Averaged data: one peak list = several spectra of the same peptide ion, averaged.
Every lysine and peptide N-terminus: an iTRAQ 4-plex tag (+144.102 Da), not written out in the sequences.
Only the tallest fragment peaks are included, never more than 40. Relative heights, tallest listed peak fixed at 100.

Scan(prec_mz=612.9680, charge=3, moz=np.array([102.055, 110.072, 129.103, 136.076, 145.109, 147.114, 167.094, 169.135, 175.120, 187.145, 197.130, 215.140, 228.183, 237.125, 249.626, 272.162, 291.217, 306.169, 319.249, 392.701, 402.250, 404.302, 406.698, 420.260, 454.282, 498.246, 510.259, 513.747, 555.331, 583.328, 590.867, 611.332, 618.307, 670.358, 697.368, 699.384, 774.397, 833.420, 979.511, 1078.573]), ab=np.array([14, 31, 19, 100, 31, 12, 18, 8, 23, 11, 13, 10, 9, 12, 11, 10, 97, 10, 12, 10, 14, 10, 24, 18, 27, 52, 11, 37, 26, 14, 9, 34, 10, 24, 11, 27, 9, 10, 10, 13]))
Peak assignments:
* 291.217 = y1 +K
* 454.282 = y2 +Y
* 555.331 = y3 +T
* 670.358 = y4 +D
* 833.420 = y5 +Y
* 498.246 = b3 +THD
* 249.626 = b3++
* 611.332 = b4 +I
* 306.169 = b4++
* 774.397 = b5 +Y
* 583.328 = a4
* 102.055 = imm. E
* 110.072 = imm. H
* 136.076 = imm. Y
* 145.109 = cleaved tag
Candidate: THDIYETYDTYK
Assignment confidence: 0.99
Molecular formula: C78[13C]6H121N17[15N]2O27 | Theoretical neutral mass: 1835.8821 Da | Share of listed intensity explained: 58% | Cleavages seen: 8 of 11

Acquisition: The biological source of the sample is Plasmodium falciparum. Fragmentation was carried out by HCD.